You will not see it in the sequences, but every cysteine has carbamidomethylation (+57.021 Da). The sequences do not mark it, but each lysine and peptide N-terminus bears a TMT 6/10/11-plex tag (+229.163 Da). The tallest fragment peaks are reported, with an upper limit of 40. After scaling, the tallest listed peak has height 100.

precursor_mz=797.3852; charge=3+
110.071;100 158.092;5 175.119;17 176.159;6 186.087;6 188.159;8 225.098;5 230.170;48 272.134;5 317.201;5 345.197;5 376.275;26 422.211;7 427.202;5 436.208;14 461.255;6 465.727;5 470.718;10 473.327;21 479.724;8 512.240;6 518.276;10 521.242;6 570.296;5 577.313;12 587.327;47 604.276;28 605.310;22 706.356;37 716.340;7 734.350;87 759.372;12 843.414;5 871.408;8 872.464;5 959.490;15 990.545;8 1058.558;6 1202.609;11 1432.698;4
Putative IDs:
* SSGGSEHSTEGSVSLGDGQLNR - confident
Elemental formula: C92[13C]4H157N30[15N]O40; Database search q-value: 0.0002; From protein: La-related protein 4 (LARP4, Q71RC2); Taxon: Homo sapiens
Peak labels:
110.071 imm(H)
158.092 y1-NH3
175.119 y1
186.087 internal-GQ
225.098 internal-HS
230.170 intact tag
272.134 y2-NH3
317.201 b1
427.202 b7-H2O^2+
436.208 b7^2+
461.255 b3
470.718 b8-H2O^2+
479.724 b8^2+
518.276 b4
521.242 b9-H2O^2+
570.296 y5-NH3
577.313 a5
587.327 y5
605.310 b5
706.356 a6
734.350 b6
759.372 y7
843.414 a7
871.408 b7
872.464 y8
959.490 y9
1058.558 y10
1202.609 y12
1432.698 y14

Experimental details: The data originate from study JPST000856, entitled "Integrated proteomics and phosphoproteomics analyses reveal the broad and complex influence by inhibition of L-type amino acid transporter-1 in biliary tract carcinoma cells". Origin (species): Homo sapiens. Experimental condition: strain: KKU-100; material: biliary tract cancer cells; extract: whole proteome. Digestion enzyme: trypsin. The instrument was Q Exactive.